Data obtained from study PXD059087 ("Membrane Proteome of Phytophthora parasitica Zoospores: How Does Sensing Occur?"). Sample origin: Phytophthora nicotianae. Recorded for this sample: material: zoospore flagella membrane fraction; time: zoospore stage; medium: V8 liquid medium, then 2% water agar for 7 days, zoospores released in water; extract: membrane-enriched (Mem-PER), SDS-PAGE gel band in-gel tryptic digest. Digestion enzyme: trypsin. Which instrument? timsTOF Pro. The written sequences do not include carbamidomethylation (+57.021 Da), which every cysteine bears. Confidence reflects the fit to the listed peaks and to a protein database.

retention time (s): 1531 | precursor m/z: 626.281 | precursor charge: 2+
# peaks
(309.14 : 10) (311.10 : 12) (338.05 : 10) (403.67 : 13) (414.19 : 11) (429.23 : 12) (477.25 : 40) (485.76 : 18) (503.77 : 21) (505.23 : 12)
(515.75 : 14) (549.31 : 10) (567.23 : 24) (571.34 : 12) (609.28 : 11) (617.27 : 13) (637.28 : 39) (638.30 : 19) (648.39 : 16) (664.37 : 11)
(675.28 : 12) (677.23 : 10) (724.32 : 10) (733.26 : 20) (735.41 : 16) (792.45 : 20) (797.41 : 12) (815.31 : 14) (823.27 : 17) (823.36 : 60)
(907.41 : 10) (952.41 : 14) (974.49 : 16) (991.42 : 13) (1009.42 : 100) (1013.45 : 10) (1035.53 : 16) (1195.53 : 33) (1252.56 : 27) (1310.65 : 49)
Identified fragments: 477.25 [y4]; 637.28 [y5]; 823.36 [y6]; 952.41 [y7]; 1009.42 [y8]; 505.23 [y8 2+]; 403.67 [y6-NH3 2+]; 991.42 [y8-H2O]; 815.31 [b7-NH3]; 617.27 [p-H2O 2+]
Rank 1: Q(deam)LGEWCGLCK
Match confidence: 90%
Not ruled out: QLGEWCGLCK with an M+1 precursor 5%
The 1 Da shift has two readings: isotope or deamidation.
PTMs: deamidation on Q1
Elemental formula: C53H82N14O17S2
Backbone bonds with an ion: 5 of 9
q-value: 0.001
Species: Phytophthora nicotianae